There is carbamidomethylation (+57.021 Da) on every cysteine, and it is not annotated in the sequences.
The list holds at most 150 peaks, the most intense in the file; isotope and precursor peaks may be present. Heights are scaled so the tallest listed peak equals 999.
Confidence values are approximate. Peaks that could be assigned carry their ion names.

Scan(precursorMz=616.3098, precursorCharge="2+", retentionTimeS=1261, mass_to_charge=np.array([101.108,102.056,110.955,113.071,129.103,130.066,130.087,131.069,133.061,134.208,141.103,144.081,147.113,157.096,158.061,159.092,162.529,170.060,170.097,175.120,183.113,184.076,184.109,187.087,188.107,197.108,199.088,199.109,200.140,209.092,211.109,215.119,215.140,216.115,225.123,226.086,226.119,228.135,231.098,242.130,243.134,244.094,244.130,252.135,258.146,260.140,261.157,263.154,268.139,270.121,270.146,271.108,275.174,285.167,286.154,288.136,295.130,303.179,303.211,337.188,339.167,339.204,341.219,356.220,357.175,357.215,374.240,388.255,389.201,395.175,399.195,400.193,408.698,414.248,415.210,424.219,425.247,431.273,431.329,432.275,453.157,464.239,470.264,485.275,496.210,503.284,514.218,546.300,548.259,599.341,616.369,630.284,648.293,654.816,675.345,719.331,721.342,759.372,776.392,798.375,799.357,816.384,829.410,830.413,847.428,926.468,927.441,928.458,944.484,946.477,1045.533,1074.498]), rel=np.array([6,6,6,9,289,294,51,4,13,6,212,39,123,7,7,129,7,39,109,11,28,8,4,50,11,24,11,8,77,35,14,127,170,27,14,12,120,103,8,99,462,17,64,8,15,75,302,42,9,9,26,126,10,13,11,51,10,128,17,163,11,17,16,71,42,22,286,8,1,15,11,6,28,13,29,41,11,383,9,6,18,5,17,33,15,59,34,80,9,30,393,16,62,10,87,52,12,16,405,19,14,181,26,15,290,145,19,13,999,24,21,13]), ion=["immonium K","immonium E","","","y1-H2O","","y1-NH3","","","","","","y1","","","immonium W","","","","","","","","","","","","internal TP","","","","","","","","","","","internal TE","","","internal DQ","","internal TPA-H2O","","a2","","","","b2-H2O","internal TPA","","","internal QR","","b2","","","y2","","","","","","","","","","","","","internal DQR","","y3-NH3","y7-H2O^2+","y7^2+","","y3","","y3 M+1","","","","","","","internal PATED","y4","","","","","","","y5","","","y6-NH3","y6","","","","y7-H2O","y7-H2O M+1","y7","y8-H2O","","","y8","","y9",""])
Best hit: WTPATEDQRK
How sure: high, 99%
Lower-ranked matches: -
Mods: none; Elemental formula: C53H82N16O18; Precursor mass error: +4.7 ppm; Bond coverage: 9 of 9; Protein: NAD nucleotidase (nadN, A0AAE6ISJ6); Protein positions: 333-342; Residues whose order the peaks leave open: none

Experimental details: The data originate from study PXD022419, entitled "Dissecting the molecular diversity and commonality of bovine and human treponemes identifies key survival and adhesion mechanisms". Sample details: material: cell pellet. The digesting enzyme was trypsin. MS instrument: Q Exactive.